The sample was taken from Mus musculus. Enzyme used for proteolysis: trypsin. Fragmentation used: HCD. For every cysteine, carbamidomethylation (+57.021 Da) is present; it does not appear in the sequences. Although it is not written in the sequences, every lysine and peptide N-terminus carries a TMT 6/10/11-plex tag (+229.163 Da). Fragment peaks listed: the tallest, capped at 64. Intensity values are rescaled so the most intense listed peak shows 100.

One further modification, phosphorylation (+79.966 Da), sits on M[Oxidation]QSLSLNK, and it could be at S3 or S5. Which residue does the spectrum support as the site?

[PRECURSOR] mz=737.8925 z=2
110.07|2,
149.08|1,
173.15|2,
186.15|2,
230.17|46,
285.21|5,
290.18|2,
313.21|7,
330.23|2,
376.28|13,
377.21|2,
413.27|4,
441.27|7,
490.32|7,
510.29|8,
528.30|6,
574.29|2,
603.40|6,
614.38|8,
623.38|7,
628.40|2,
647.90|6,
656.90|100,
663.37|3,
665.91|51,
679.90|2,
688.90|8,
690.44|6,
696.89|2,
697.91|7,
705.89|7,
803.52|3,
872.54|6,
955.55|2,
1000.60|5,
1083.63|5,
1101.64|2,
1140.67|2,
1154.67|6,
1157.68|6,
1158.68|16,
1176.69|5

The location is S3: M[Oxidation]QS[Phospho]LSLNK. S3 fits y4 at 690.44 and y5 at 803.52; the alternative, S5, fails to.

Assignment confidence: confident
Matched peaks: whole tag (230.17); y1 (376.28); b1 (377.21); b2-CH4SO (441.27); y2 (490.32); b3-H3PO4 (574.29); y3 (603.40); parent-H3PO4++ (688.90); y4 (690.44); parent-CH4SO++ (705.89); y5 (803.52); y6-H3PO4 (872.54); y7-H3PO4 (1000.60)